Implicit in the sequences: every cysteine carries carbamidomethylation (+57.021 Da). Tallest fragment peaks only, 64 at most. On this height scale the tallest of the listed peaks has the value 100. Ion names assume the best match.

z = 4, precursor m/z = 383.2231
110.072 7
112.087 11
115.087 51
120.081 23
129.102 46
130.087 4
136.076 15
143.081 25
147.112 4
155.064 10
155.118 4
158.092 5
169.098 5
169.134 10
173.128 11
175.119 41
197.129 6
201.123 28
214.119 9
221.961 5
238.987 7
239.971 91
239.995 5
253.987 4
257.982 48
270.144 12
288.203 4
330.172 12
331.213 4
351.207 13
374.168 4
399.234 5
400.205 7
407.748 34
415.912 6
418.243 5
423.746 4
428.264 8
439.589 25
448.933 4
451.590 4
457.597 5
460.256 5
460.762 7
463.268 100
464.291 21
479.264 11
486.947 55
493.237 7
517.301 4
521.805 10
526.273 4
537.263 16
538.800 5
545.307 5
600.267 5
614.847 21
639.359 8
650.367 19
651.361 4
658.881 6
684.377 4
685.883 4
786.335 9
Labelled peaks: {"175.119": "y1 +R", "460.256": "y7++", "415.912": "y10+++ +GRI", "658.881": "y11++ +A", "439.589": "y11+++", "463.268": "y12+++ +A", "486.947": "y13+++ +A", "143.081": "b2 +AA", "214.119": "b3 +A", "158.092": "y1-NH3", "614.847": "y10-NH3++", "650.367": "y11-NH3++", "685.883": "y12-NH3++", "115.087": "a2", "112.087": "Imm-R-NH3", "136.076": "Imm-Y"}
Call: AAAAGRIPTNYLRR
ID confidence: 0.90
Mods: none
Theoretical neutral mass: 1528.8586 Da
Explained intensity: 41%
Bond coverage: 6 of 13

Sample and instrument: The study covers Homo sapiens and Mus musculus. Proteins were subjected to digestion with trypsin. Spectra from Q Exactive.